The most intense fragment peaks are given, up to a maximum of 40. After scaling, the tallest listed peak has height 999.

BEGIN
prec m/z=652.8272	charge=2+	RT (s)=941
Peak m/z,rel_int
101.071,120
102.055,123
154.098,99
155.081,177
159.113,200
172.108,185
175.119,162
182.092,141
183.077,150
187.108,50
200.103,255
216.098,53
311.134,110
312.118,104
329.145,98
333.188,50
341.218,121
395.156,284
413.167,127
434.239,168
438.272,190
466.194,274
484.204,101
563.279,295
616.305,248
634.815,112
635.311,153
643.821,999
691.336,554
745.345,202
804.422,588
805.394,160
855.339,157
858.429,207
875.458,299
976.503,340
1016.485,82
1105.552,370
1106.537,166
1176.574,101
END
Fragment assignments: y1 = 175.119 | y3 = 333.188 | y4 = 434.239 | y5 = 563.279 | y6 = 691.336 | y7 = 804.422 | y8 = 875.458 | y9 = 976.503 | y10 = 1105.552 | b2 = 200.103 | b3 = 329.145 | y8-NH3 = 858.429 | b2-H2O = 182.092 | b2-NH3 = 183.077 | b3-H2O = 311.134 | b3-NH3 = 312.118 | b4-NH3 = 413.167 | b5-NH3 = 484.204 | a1 = 101.071 | a2 = 172.108 | precursor-H2O++ = 643.821 | immonium E = 102.055
Leading candidate: QAETALQETSAR (prob. 99%)
PTMs: none
Calculated monoisotopic mass: 1303.6368 Da
Mass error: +2.3 ppm
Bond coverage: 9 of 11
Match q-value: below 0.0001
From protein: Myosin motor domain-containing protein (NEZAVI_LOCUS5742, A0A9P0EHI9)
Observed mass: 1303.640 Da
Residues the ladder does not order: Q1-A2, S10-A11

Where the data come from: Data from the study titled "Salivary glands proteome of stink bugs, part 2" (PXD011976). Sample source (organism): Nezara viridula. The sample: material: salivary glands; sex and stage: mature female; extract: soluble protein extract, trypsin digest. The sample was digested using trypsin. Data acquired on Q Exactive Plus.